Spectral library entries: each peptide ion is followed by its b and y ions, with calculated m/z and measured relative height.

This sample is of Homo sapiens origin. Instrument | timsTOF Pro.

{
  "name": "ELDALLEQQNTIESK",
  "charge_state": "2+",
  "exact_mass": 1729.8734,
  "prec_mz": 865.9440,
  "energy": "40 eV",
  "ms2": {"358.16": [5723, "b3"],"363.19": [4280, "y3"],"429.20": [3557, "b4"],"476.27": [6538, "y4"],"542.28": [6973, "b5"],"577.32": [3413, "y5"],"655.37": [4761, "b6"],"691.36": [3269, "y6"],"784.41": [4231, "b7"],"819.42": [4761, "y7"],"912.47": [4424, "b8"],"947.48": [4663, "y8"],"1076.52": [2932, "y9"],"1189.61": [10000, "y10"],"1302.69": [2356, "y11"],"1368.70": [2307, "b12"],"1373.73": [5962, "y12"]}
}

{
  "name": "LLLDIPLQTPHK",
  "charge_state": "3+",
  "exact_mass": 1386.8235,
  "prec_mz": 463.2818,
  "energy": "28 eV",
  "ms2": {"227.18": [6460, "b2"],"381.22": [7695, "y3"],"410.74": [7417, "y7 2+"],"455.29": [5059, "b4"],"482.27": [5000, "y4"],"568.37": [7529, "b5"],"581.33": [6406, "y10 2+"],"723.41": [4607, "y6"],"820.47": [10000, "y7"],"933.55": [3203, "y8"],"1048.58": [2529, "y9"]}
}

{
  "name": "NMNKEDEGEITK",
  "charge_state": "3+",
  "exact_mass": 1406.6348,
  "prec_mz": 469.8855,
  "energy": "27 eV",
  "ms2": {"248.16": [9580, "y2"],"361.24": [7900, "y3"],"490.29": [7563, "y4"],"524.76": [9746, "y9 2+"],"547.31": [9243, "y5"],"581.78": [9580, "y10 2+"],"617.27": [6807, "b5"],"647.30": [4453, "y11 2+"],"676.35": [10000, "y6"],"791.38": [5293, "y7"],"920.42": [7729, "y8"]}
}

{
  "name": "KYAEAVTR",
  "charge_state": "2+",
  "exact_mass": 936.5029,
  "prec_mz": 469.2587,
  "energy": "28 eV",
  "ms2": {"375.24": [4080, "y3"],"446.27": [3772, "y4"],"563.28": [3464, "b5"],"575.31": [7017, "y5"],"646.35": [10000, "y6"],"763.40": [1096, "b7"],"809.42": [7148, "y7"]}
}

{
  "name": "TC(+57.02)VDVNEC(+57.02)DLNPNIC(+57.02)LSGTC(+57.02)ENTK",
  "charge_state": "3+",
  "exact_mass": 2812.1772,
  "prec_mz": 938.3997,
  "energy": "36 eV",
  "ms2": {"326.14": [5781, "y5 2+"],"361.15": [4819, "b3"],"362.20": [6084, "y3"],"476.18": [4338, "b4"],"491.25": [3071, "y4"],"505.23": [8677, "y9 2+"],"575.25": [10000, "b5"],"585.25": [5059, "y10 2+"],"651.28": [4880, "y5"],"689.29": [2832, "b6"],"747.34": [8735, "y13 2+"],"752.32": [5483, "y6"],"809.35": [3916, "y7"],"818.33": [4578, "b7"],"896.38": [6387, "y8"],"918.42": [3313, "y16 2+"],"978.37": [3433, "b8"],"998.43": [5181, "y17 2+"],"1009.46": [4880, "y9"],"1093.39": [3433, "b9"],"1119.97": [6084, "y19 2+"],"1169.49": [2891, "y10"],"1169.51": [5483, "y20 2+"],"1282.58": [5122, "y11"],"1320.52": [2651, "b11"],"1493.67": [3193, "y13"],"1531.62": [3494, "b13"]}
}